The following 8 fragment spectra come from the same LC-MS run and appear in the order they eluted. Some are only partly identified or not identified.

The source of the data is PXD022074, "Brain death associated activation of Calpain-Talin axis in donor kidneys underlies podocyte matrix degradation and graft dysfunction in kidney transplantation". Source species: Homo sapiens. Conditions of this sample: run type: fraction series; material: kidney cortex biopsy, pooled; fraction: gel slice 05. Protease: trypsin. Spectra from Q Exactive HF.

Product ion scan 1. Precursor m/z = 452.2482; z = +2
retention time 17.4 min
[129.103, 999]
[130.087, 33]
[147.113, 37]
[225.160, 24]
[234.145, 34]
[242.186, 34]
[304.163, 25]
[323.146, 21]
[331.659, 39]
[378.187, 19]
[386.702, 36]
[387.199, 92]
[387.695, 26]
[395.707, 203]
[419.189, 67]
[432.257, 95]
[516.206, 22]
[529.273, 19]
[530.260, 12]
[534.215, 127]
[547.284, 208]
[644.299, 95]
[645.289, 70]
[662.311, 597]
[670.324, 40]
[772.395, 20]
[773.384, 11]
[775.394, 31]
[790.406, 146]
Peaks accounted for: y1 +K at 147.113, y3 +RE at 432.257, y4 +D at 547.284, y5 +D at 662.311, y5²⁺ at 331.659, y6 +K at 790.406, y6²⁺ at 395.707, b2 +LK at 242.186, y1-H2O at 129.103, y1-NH3 at 130.087, y4-H2O at 529.273, y4-NH3 at 530.260, y5-H2O at 644.299, y5-NH3 at 645.289, y5-NH3²⁺ at 323.146, y6-H2O at 772.395, y6-NH3 at 773.384, y6-H2O²⁺ at 386.702, b2-NH3 at 225.160, internal DDRE at 516.206
Ranking:
1. LKDDREK 0.99
Precursor mass error: -0.3 ppm
Protein: Cytoplasmic dynein 1 heavy chain 1 (DYNC1H1, Q14204)
Measured neutral mass: 902.482 Da

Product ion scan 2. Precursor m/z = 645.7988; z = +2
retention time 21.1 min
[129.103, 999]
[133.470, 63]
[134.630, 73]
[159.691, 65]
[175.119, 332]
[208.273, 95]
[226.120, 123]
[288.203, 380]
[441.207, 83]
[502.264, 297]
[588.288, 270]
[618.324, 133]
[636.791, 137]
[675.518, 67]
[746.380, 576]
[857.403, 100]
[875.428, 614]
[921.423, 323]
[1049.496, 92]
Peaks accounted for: y1 +R at 175.119, y2 +L at 288.203, y5 +NSE at 618.324, y6 +Q at 746.380, y7 +E at 875.428, y8²⁺ +K at 502.264, y10²⁺ +GD at 588.288, prec-H2O²⁺ at 636.791
Ranking:
1. DGDKEQNSELR 0.99
Precursor mass error: -1.3 ppm
Protein: Periplakin (PPL, O60437)
Measured neutral mass: 1289.583 Da

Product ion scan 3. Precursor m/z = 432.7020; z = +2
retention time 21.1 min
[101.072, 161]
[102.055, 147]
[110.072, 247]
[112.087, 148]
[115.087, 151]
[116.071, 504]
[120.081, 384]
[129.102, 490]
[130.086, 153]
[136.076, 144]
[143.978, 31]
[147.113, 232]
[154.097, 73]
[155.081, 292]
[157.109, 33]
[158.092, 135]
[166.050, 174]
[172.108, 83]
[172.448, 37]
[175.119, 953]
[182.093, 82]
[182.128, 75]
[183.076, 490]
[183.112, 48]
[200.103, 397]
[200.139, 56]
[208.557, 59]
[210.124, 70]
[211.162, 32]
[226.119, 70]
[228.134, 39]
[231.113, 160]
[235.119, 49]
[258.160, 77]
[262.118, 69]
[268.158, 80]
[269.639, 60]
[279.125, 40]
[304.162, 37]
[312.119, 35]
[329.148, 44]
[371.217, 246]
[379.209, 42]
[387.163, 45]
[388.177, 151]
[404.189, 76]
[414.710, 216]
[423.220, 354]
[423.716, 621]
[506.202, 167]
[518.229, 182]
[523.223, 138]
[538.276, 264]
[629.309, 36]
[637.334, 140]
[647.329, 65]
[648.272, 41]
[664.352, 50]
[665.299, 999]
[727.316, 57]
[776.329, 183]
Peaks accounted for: y1 +R at 175.119, y3 +ND at 404.189, y4 +N at 518.229, y5 +F at 665.299, b2 +AQ at 200.103, y1-H2O at 157.109, y1-NH3 at 158.092, y3-NH3 at 387.163, y5-NH3 at 648.272, y6-NH3 at 776.329, y6-H2O²⁺ at 388.177, b2-H2O at 182.093, b2-NH3 at 183.076, a2 at 172.108, imm Q at 101.072, imm R-NH3 at 112.087, imm F at 120.081
Ranking:
1. AQFNNDR 0.95
Precursor mass error: +1.0 ppm
Protein: Unconventional myosin-VIIb (MYO7B, Q6PIF6)
Measured neutral mass: 863.389 Da

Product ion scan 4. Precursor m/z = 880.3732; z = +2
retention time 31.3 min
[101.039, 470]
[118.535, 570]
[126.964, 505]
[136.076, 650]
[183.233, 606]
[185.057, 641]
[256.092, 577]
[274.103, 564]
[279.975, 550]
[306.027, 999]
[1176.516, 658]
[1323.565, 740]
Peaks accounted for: y10 at 1176.516, y11 +F at 1323.565, b3 +DSA at 274.103, b2-H2O at 185.057, b3-H2O at 256.092, imm Y at 136.076
Ranking:
1. DSAYFSDNDSEPEKR 0.60
2. other 0.40
Measured neutral mass: 1758.732 Da

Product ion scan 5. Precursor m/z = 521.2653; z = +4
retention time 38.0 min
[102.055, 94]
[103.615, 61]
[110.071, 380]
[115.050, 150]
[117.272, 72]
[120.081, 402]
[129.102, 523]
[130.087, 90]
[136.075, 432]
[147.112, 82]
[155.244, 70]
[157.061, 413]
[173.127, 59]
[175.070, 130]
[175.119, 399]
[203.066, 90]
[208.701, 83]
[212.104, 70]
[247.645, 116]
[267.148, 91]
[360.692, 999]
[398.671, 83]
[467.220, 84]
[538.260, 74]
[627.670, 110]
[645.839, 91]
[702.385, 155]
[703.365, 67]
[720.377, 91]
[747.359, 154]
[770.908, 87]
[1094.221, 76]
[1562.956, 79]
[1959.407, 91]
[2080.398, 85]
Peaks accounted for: y1 +R at 175.119, y3²⁺ +YR at 247.645, y5 +PE at 720.377, y5²⁺ at 360.692, y10²⁺ at 645.839, y11²⁺ +L at 702.385, y12²⁺ +H at 770.908, b2 +SD at 203.066, a2 at 175.070, internal PN at 212.104, imm E at 102.055, imm H at 110.071, imm Y at 136.075
Ranking:
1. SDPNQHLTIIQDPEYRR 0.90
Precursor mass error: +1.5 ppm
Protein: Glycogen debranching enzyme (AGL, P35573)
Measured neutral mass: 2081.032 Da

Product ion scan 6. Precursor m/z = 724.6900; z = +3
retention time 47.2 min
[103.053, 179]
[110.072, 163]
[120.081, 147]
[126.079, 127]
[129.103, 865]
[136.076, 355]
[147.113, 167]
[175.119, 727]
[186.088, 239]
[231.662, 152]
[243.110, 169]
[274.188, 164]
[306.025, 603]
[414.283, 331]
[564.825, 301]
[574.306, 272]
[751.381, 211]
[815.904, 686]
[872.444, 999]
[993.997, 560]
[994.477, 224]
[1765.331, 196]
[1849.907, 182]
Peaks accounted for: y1 +R at 175.119, y7²⁺ at 414.283, y10²⁺ +GED at 564.825, y13²⁺ +EED at 751.381, y14²⁺ +E at 815.904, y15²⁺ +L at 872.444, y17²⁺ +GW at 993.997, b2 +GQ at 186.088, b3 +G at 243.110
Ranking:
1. GQGWLEEEDGEDVRGVLKR 0.90
Precursor mass error: -5.8 ppm
Protein: Myosin light chain kinase, smooth muscle (MYLK, Q15746)
Measured neutral mass: 2171.048 Da

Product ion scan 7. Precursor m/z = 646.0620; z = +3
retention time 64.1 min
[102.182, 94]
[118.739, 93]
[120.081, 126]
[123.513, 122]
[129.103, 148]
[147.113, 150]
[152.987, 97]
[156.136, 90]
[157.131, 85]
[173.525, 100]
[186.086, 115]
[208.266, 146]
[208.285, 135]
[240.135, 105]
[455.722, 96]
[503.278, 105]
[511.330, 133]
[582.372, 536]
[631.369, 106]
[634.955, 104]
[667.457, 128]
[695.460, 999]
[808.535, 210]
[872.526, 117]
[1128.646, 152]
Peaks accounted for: y1 +K at 147.113, y5 at 503.278, y6 +K at 631.369, y8 +IQ at 872.526, y11 +NAA at 1128.646, b5 at 511.330, b6 +A at 582.372, b7 +L at 695.460, b8 +I at 808.535, y1-H2O at 129.103, a7 at 667.457, internal NA at 186.086
Ranking:
1. RLAAVALINAAIQKGVAEK 0.90
Precursor mass error: +0.6 ppm
Protein: Ras GTPase-activating-like protein IQGAP1 (IQGAP1, P46940)
Measured neutral mass: 1935.164 Da

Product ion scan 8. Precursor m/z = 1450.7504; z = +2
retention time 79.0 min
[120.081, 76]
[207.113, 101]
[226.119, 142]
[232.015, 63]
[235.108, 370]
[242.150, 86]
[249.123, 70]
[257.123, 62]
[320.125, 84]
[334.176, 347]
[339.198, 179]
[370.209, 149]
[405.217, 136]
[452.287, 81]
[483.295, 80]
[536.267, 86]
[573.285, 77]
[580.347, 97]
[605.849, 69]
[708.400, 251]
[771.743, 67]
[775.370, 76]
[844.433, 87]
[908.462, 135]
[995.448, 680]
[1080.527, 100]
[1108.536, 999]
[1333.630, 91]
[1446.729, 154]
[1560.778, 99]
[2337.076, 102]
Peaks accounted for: y5 at 536.267, b2 +SF at 235.108, b3 +V at 334.176, b4 +A at 405.217, b9 at 995.448, b10 +I at 1108.536, b12 +PQ at 1333.630, b13 +I at 1446.729, b15²⁺ +LQ at 844.433, b16²⁺ +Q at 908.462, a2 at 207.113, internal PQ at 226.119, internal QI at 242.150, internal FT at 249.123, internal QQ at 257.123, internal STM at 320.125, internal LQQ at 370.209, internal IPQI at 452.287, internal QILQ at 483.295, internal PQILQ at 580.347, internal PQILQQ at 708.400, imm F at 120.081
Ranking:
1. SFVAMDTKDIPQILQQIFTSTMLSSV 0.90
Precursor mass error: +5.2 ppm
Protein: von Willebrand factor A domain-containing protein 8 (VWA8, A3KMH1)
Measured neutral mass: 2899.486 Da